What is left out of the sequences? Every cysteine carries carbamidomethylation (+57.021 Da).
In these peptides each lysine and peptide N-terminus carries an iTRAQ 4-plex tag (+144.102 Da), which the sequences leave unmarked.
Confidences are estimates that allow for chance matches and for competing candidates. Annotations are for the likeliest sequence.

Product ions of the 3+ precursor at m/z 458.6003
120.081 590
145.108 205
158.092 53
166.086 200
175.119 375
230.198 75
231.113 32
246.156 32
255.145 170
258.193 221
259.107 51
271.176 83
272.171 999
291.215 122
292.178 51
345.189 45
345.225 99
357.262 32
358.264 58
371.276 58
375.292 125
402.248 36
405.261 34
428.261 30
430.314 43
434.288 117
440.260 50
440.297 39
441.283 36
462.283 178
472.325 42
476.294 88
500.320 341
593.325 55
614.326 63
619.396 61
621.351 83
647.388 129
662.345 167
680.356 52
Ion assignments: 175.12 [y1], 272.17 [y2], 614.33 [y5], 258.19 [b1], 371.28 [b2], 500.32 [b3], 647.39 [b4], 158.09 [y1-NH3], 255.15 [y2-NH3], 230.20 [a1], 472.33 [a3], 619.40 [a4], 120.08 [immonium F], 145.11 [cleaved tag]
Candidates:
1) LLEFLNLDPR	very strong, 99%
Mods: only the fixed ones; Chemical formula: C61[13C]3H104N15[15N]O17; Backbone bonds with an ion: 7 of 9; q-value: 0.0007; Organism: Mus musculus; Measured neutral mass: 1372.779 Da; Residues the ladder does not order: N6-D8

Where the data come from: Organism(s): Mus musculus. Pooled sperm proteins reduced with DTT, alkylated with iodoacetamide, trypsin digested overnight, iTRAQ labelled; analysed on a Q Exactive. Sample details: material: sperm; itraq mix: Cmtm4 knockout and wild type. Digestion enzyme: trypsin. Spectra were acquired on Q Exactive.